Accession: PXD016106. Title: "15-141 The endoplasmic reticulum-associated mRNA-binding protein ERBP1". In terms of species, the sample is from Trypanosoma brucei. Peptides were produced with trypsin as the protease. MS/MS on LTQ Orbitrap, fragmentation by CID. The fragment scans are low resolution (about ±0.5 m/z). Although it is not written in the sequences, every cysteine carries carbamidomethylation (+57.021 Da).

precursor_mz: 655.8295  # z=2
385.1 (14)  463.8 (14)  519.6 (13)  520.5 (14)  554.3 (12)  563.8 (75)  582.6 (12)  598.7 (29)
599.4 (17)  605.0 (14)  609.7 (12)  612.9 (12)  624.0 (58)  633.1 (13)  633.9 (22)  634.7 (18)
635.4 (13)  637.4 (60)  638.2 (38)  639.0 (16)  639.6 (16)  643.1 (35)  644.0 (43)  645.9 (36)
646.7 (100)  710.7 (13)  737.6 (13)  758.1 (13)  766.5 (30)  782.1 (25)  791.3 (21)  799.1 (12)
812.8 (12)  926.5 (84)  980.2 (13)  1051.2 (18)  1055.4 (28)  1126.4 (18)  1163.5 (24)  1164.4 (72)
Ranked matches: {"LAAECVM[Oxidation]M[Oxidation]ILK": "almost certain"}
PTMs: oxidation on M7 and oxidation on M8
Theoretical neutral mass: 1309.6444 Da
Mass error: +0.0 ppm
Explained intensity: 44%
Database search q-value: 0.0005
Protein match: T-complex protein 1 subunit delta (Tb10.70.7050, Q38CD4)
Species: Trypanosoma brucei
Precursor neutral mass: 1309.644 Da
Peak identities:
ion	m/z
parent-H2O^2	646.7
y7	926.5
y9^2	563.8
b10	1164.4
y6	766.5
y8	1055.4
b7	791.3
b9	1051.2
y9	1126.4
y4	520.5
b4	385.1
y7^2	463.8